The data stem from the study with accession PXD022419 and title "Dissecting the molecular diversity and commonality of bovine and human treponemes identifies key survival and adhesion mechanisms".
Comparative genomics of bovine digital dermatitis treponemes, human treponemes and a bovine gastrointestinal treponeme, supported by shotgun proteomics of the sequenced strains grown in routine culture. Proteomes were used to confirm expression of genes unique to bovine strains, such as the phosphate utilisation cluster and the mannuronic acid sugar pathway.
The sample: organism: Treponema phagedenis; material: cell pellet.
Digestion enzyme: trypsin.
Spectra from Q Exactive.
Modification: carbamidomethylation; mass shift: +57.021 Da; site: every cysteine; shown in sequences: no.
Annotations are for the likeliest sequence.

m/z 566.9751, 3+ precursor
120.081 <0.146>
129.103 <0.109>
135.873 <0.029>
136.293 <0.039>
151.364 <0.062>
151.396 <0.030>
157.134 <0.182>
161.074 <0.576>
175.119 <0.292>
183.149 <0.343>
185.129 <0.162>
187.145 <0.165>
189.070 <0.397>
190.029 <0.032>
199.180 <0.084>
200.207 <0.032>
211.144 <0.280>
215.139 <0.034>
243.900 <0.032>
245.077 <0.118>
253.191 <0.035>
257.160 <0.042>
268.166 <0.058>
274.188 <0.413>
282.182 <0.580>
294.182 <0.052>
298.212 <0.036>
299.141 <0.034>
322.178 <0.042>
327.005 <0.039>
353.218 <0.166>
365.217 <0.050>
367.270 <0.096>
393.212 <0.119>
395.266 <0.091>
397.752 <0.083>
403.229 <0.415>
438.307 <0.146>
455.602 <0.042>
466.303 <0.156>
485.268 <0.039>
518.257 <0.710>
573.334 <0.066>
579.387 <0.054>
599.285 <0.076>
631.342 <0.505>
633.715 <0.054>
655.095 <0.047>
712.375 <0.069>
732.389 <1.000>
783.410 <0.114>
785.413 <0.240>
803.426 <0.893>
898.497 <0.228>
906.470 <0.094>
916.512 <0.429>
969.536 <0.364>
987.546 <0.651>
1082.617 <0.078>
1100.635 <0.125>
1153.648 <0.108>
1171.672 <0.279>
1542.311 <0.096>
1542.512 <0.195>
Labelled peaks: 175.119 (y1), 274.188 (y2), 403.229 (y3), 518.257 (y4), 631.342 (y5), 732.389 (y6), 803.426 (y7), 916.512 (y8), 987.546 (y9), 1100.635 (y10), 1171.672 (y11), 189.070 (b2), 599.285 (b6), 712.375 (b7), 783.410 (b8), 257.160 (y2-17), 785.413 (y7-18), 393.212 (y7-18(2+)), 898.497 (y8-18), 969.536 (y9-18), 485.268 (y9-18(2+)), 1082.617 (y10-18), 161.074 (a2), 157.134 (int LA-28), 183.149 (int PL-28), 185.129 (int LA), 187.145 (int TI-28), 211.144 (int PL), 215.139 (int TI), 245.077 (int DE), 282.182 (int PLA), 298.212 (int LAI), 395.266 (int PLAI), 466.303 (int PLAIA), 579.387 (int PLAIAL)
Interpretation: GMEPLAIALATIDEVR
Confidence in the match: 0.99
Mods: none | Explained intensity: 83% | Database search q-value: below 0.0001 | Protein match: Alcohol dehydrogenase, iron-dependent (FUT82_01120, A0A0B7GWS6) | Protein positions: 312-327 | Order taken from the database: G1-M2, E3-L5